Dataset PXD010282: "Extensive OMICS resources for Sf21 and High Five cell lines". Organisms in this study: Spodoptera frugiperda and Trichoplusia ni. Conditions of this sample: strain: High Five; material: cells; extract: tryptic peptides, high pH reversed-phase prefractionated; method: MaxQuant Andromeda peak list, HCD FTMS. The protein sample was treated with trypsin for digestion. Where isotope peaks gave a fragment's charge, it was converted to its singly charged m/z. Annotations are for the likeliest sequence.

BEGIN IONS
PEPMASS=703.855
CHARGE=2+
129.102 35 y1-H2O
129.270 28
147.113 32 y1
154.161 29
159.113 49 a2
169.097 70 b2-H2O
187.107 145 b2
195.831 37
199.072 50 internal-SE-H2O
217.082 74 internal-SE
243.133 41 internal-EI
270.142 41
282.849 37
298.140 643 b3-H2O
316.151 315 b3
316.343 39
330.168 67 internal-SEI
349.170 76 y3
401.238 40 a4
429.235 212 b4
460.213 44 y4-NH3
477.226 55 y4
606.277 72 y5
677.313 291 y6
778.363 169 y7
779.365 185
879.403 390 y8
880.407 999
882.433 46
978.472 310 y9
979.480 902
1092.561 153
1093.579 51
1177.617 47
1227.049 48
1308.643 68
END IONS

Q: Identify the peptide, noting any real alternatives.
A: VSEIVTTAEQSDK 0.99